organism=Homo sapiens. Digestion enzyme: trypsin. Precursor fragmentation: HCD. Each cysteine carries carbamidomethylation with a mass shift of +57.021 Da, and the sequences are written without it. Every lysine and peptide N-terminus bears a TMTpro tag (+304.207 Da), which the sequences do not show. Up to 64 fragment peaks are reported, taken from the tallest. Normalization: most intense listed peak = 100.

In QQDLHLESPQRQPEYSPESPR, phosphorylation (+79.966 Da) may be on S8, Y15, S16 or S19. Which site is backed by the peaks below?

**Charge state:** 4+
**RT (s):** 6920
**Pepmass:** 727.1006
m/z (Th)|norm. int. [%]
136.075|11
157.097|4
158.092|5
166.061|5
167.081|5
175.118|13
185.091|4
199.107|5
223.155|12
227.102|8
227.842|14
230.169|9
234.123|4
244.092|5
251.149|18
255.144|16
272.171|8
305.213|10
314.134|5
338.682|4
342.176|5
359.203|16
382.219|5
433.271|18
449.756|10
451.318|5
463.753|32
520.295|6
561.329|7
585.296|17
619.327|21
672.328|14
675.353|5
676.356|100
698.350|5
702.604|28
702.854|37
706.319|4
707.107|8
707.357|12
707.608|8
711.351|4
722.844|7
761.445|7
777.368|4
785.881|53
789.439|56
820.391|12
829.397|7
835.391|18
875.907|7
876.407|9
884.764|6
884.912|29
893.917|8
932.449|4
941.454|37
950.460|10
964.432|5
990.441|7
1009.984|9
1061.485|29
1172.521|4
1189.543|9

Take y13(2+) at 785.881, y7 at 835.391 and y9 at 1061.485: this evidence fits S8 and not Y15. A fit to y13(2+) at 785.881, y7 at 835.391 and y9 at 1061.485 is obtained with S8 and not with S16. Checked against y13(2+) at 785.881, y7 at 835.391 and y9 at 1061.485: S8 fits, no fit for S19. The location is S8: QQDLHLES(ph)PQRQPEYSPESPR.

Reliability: 0.99
Peak labels: 136.075 (Y immonium), 157.097 (SP-CO internal), 158.092 (y1-NH3), 167.081 (SP-H2O internal), 175.118 (y1), 185.091 (SP internal), 199.107 (PE-CO internal), 223.155 (LH-CO internal), 227.102 (PE internal), 244.092 (QD internal), 251.149 (LH internal), 255.144 (y2-NH3), 272.171 (y2), 305.213 (cleaved tag), 314.134 (SPE internal), 342.176 (y3-NH3), 359.203 (y3), 382.219 (PQR internal), 433.271 (b1), 463.753 (b5(2+)), 520.295 (b6(2+)), 561.329 (b2), 585.296 (y5), 619.327 (b8-H3PO4(2+)), 672.328 (y6), 676.356 (b3), 702.604 (precursor-H3PO4(4+)), 702.854 (precursor-H3PO4(4+) isotope), 706.319 (y17(3+)), 722.844 (precursor-NH3(4+)), 761.445 (a4), 777.368 (y13-NH3(2+)), 785.881 (y13(2+)), 789.439 (b4), 820.391 (y14-H3PO4(2+)), 835.391 (y7), 884.912 (y15-H3PO4(2+)), 941.454 (y16-H3PO4(2+)), 964.432 (y8), 990.441 (y16(2+)), 1009.984 (y17-H3PO4(2+)), 1061.485 (y9), 1172.521 (y10-NH3), 1189.543 (y10)